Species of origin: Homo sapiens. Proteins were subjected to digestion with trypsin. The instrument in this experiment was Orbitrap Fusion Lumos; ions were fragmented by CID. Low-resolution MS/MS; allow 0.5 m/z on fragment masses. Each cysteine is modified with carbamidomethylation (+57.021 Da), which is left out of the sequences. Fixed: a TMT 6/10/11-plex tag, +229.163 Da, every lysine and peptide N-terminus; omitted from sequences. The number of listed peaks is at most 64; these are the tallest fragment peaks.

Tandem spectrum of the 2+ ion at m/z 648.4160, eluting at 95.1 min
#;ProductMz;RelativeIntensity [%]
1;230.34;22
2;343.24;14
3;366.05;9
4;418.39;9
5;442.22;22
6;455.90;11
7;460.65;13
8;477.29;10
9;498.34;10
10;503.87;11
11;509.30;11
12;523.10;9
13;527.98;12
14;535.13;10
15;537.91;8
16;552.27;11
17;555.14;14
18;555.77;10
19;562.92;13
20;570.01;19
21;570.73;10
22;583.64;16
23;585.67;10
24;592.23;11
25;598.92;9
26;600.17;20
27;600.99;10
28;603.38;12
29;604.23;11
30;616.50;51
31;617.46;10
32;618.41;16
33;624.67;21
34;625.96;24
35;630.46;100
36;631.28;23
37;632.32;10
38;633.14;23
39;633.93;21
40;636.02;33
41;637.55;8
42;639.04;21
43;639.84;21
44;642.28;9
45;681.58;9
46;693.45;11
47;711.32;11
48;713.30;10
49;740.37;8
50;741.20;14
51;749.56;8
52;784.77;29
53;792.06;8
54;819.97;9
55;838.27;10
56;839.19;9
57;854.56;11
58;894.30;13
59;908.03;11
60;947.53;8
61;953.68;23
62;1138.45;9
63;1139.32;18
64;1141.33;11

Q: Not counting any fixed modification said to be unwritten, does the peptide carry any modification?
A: No modifications to list.

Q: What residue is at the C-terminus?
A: N (asparagine).

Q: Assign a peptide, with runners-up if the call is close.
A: IVIRELLPN
Certainty: confident, 98%
Alternative assignments: none found

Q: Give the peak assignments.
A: 953.68 y(8) or b(6), 442.22 b(2), 343.24 y(3) or b(1), 693.45 b(4)-H2O, 854.56 y(7), 477.29 y(8)(2+) or b(6)(2+)

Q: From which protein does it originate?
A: Importin-9 (IPO9, Q96P70), residues 107 to 115.

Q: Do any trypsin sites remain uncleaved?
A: 1: after R4.

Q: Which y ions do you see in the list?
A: y7.

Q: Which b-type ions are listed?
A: b2.